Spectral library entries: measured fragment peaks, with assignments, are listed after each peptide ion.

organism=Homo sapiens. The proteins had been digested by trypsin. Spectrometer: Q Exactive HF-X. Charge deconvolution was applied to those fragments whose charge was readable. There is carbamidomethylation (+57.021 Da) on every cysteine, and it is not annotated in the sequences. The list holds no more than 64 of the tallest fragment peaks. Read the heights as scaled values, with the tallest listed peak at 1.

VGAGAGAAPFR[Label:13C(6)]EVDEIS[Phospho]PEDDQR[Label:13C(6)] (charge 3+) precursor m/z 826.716
228.134   0.07 b3 / 229.130   0.08 / 254.151   0.04 / 257.125   0.19 internal GAGA / 285.156   0.04 b4 / 309.197   0.41 y2 / 311.172   0.08 / 328.199   0.09 a5
356.191   0.09 b5 / 383.176   0.04 y6++ / 424.227   0.07 y3 / 428.038   0.04 / 439.229   0.04 / 466.241   0.05 b7-H2O / 484.254   0.04 b7 / 537.282   0.05 b8-H2O
539.253   0.05 y4 / 720.387   0.04 / 750.389   0.07 internal PFR[Label:13C(6)]EVD / 765.348   0.37 y6 / 821.420   0.04 / 834.368   0.12 y7-H3PO4 / 865.495   0.08 / 914.464   0.06
932.354   0.05 y7 / 947.460   0.05 y8-H3PO4 / 996.442   0.07 / 997.952   0.07 y16++ / 1003.990   0.06 / 1033.479   0.05 y17++ / 1033.967   0.04 / 1061.535   0.06
1061.975   0.20 y18++ / 1076.500   0.10 y9-H3PO4 / 1078.532   0.06 / 1097.492   0.04 y19++ / 1132.564   0.05 / 1141.050   0.11 y22-H3PO4++ / 1144.542   0.09 / 1144.554   0.15
1156.460   0.04 y9-H2O / 1170.605   0.05 / 1190.026   0.07 y22++ / 1191.555   0.04 / 1260.634   0.06 / 1340.714   0.10 / 1433.719   0.04 b15 / 1517.701   0.04
1553.832   0.06 / 1716.779   0.05 / 1812.885   0.06 / 1825.874   0.52 y15-H3PO4 / 1896.920   0.53 y16-H3PO4 / 1923.847   0.19 y15 / 1967.955   0.26 y17-H3PO4 / 2024.971   1.00 y18-H3PO4
2096.010   0.28 y19-H3PO4 / 2106.995   0.05 / 2153.028   0.46 y20-H3PO4 / 2204.074   0.08 / 2223.073   0.09 / 2250.000   0.09 / 2281.075   0.21 y22-H3PO4 / 2362.138   0.11
Probability correct: 99%

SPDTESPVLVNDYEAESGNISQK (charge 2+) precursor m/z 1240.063
226.119   0.16 / 362.205   0.14 y3 / 372.226   0.09 / 375.245   0.13 / 376.250   1.00 / 380.234   0.04 / 442.269   0.06 / 448.207   0.06
450.283   0.04 / 489.337   0.26 / 499.217   0.08 / 517.229   0.14 / 588.403   0.06 / 634.270   0.08 / 646.355   0.07 y6 / 733.383   0.10 y7
734.373   0.06 / 761.415   0.06 / 833.903   0.04 y15++ / 862.423   0.10 y8 / 881.446   0.05 / 919.408   0.10 / 923.449   0.04 y17-NH3++ / 928.464   0.04
932.977   0.07 / 933.467   0.24 y9 / 942.485   0.05 / 943.448   0.04 / 976.951   0.06 / 1012.469   0.07 / 1013.286   0.06 / 1030.478   0.07
1036.051   0.07 / 1046.966   0.05 / 1062.502   0.15 y10 / 1083.495   0.08 / 1093.440   0.05 / 1101.503   0.18 / 1122.188   0.04 / 1125.553   0.04
1141.510   0.06 / 1141.831   0.06 / 1142.450   0.07 / 1154.548   0.05 / 1190.574   0.07 / 1196.560   0.07 y22++ / 1201.244   0.17 / 1202.228   0.13
1206.574   0.07 / 1206.888   0.11 / 1213.569   0.07 / 1225.577   0.07 y11 / 1227.564   0.06 / 1233.571   0.06 / 1298.875   0.06 / 1340.599   0.09 y12
1421.663   0.06 / 1454.642   0.67 y13 / 1553.707   0.36 y14 / 1555.734   0.06 / 1651.776   0.06 / 1667.811   0.08 / 1756.772   0.06 / 1862.918   0.27 y17
Probability correct: 90%

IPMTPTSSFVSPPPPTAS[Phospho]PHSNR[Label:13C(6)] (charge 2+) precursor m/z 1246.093
312.138   0.07 internal PMT-H2O / 330.148   0.12 internal PMT / 382.214   0.08 y3 / 425.224   0.06 b4-H2O / 443.233   0.13 b4 / 565.280   0.06 / 601.302   0.06 / 616.328   0.53 y5
619.312   0.16 internal PTSSFV / 630.329   0.05 / 706.345   0.08 / 831.377   0.06 / 930.442   0.06 / 944.447   0.06 / 948.453   0.16 / 954.487   0.07 y9-H3PO4
962.452   0.08 / 1017.482   0.13 / 1026.526   0.06 y20-H3PO4++ / 1035.489   0.11 / 1043.521   0.09 b10-H2O / 1051.544   0.14 y10-H3PO4 / 1052.502   0.08 / 1061.536   0.16 b10
1062.524   0.08 / 1069.547   0.07 / 1112.547   0.11 / 1130.564   0.20 b11-H2O / 1131.551   0.17 / 1140.579   0.07 / 1141.050   0.09 / 1148.584   0.37
1149.550   0.34 / 1150.539   0.09 / 1166.597   0.18 / 1188.104   0.13 / 1197.116   0.52 p-H3PO4++ / 1210.544   0.07 / 1227.627   0.06 / 1228.609   0.11
1263.659   0.70 / 1314.678   0.07 / 1325.616   0.12 y12-H2O / 1332.679   0.55 y13-H3PO4 / 1343.624   1.00 y12 / 1350.689   0.17 / 1351.712   0.09 / 1412.646   0.07 y13-H2O
1430.664   0.16 y13 / 1431.708   0.18 / 1432.759   0.08 / 1449.748   0.09 / 1529.711   0.10 y14 / 1578.803   0.08 y15-H3PO4 / 1665.859   0.08 y16-H3PO4 / 1683.860   0.06
1950.985   0.36 y19-H3PO4 / 2048.958   0.06 y19 / 2263.081   0.09 / 2357.172   0.08 / 2375.175   0.42 / 2378.100   0.08 y22 / 2394.182   0.58 / 2473.174   0.16
Probability correct: 90%